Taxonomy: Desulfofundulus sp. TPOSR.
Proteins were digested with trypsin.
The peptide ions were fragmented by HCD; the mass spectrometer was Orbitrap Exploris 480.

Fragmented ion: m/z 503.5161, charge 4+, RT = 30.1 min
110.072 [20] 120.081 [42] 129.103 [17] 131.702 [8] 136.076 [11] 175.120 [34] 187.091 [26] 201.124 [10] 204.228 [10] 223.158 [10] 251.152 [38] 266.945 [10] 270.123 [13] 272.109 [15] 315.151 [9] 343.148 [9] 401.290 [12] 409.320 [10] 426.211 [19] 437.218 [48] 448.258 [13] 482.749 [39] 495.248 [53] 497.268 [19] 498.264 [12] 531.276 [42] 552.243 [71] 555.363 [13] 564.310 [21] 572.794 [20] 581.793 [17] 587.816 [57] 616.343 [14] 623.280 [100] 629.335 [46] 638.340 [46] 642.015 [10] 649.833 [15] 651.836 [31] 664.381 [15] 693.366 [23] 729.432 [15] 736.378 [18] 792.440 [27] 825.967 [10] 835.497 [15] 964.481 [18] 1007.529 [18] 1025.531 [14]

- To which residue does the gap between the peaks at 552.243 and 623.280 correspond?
  Between the peaks lies a gap of 71.037, matching alanine (A), for which the residue mass is 71.037.

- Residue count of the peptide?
  17 amino acid residues.

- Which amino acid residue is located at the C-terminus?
  Arginine (R)

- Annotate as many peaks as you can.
  immonium H = 110.072; immonium F = 120.081; y1 = 175.120; a2 = 223.158; b2 = 251.152; b7++ = 426.211; y3 = 437.218; b8++ = 482.749; b9++ = 531.276; y4 = 552.243; b10++ = 587.816; y5 = 623.280; b11-H2O++ = 629.335; b11++ = 638.340; b8 = 964.481

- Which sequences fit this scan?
  IHEEGERIPLTIADFDR (0.99)

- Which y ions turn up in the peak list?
  y1, y3, y4 and y5.